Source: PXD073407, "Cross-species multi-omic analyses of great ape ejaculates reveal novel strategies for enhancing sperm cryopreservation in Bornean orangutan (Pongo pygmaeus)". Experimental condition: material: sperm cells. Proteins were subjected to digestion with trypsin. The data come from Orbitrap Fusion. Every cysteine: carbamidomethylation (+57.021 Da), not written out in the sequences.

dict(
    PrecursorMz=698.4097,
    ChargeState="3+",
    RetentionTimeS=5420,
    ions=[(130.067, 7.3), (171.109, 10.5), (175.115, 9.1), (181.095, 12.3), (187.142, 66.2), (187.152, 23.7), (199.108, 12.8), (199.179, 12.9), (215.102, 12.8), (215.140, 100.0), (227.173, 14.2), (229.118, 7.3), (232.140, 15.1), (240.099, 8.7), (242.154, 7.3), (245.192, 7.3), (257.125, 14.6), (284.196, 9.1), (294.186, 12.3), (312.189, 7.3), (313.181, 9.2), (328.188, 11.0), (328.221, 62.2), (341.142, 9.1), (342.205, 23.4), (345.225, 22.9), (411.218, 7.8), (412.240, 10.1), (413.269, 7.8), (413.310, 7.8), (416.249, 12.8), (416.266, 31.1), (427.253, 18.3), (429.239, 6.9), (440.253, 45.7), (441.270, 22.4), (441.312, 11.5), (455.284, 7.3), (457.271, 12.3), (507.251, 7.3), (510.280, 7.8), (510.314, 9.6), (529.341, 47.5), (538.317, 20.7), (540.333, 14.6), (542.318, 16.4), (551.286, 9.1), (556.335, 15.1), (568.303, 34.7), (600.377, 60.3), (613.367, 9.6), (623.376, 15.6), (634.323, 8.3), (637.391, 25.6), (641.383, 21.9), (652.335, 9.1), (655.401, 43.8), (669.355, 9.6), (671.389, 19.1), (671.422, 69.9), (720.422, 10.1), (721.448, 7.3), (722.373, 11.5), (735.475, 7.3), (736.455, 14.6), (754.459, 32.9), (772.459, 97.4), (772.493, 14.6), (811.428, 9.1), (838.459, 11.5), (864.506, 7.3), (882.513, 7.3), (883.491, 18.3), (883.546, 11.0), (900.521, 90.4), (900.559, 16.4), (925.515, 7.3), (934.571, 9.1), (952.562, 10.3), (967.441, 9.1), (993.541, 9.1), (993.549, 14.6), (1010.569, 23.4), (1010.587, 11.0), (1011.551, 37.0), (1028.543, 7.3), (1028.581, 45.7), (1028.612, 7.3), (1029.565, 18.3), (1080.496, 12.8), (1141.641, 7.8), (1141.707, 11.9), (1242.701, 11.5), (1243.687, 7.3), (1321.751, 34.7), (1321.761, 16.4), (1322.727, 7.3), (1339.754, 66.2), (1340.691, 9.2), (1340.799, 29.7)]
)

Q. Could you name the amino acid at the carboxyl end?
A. R = arginine.

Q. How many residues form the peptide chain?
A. Its length is 20 residues.

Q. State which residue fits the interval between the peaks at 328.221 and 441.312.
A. The residue matching the gap of 113.091 is leucine or isoleucine (L/I), residue mass 113.084.

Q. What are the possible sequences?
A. TLLLDVVPTIQQTAALALGR - 0.99

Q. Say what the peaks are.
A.
| m/z | ion |
|---|---|
| 175.115 | y1 |
| 181.095 | int(PT-H2O) |
| 187.142 | a2 |
| 199.108 | int(PT) |
| 199.179 | int(LL-CO) |
| 215.102 | int(DV) |
| 215.140 | b2 |
| 227.173 | int(LL) |
| 229.118 | int(LD) |
| 232.140 | y2 |
| 257.125 | int(QQ) |
| 312.189 | int(PTI) |
| 328.221 | b3 |
| 345.225 | y3 |
| 411.218 | int(DVVP) |
| 413.310 | a4 |
| 416.266 | y4 |
| 427.253 | int(LDVV) |
| 441.270 | int(LLDV) |
| 441.312 | b4 |
| 455.284 | int(LLLD) |
| 529.341 | y5 |
| 538.317 | b5-H2O |
| 556.335 | b5 |
| 568.303 | int(PTIQQ) |
| 600.377 | y6 |
| 637.391 | b6-H2O |
| 655.401 | b6 |
| 669.355 | int(PTIQQT) |
| 671.422 | y7 |
| 736.455 | b7-H2O |
| 754.459 | b7 |
| 772.459 | y8 |
| 882.513 | y9-H2O |
| 883.491 | y9-NH3 |
| 900.521 | y9 |
| 934.571 | b9-H2O |
| 952.562 | b9 |
| 1010.569 | y10-H2O |
| 1011.551 | y10-NH3 |
| 1028.581 | y10 |
| 1141.641 | y11 |
| 1242.701 | y12 |
| 1321.751 | y13-H2O |
| 1321.761 | b12 |
| 1322.727 | y13-NH3 |
| 1339.754 | y13 |

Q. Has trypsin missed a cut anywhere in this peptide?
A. It has none.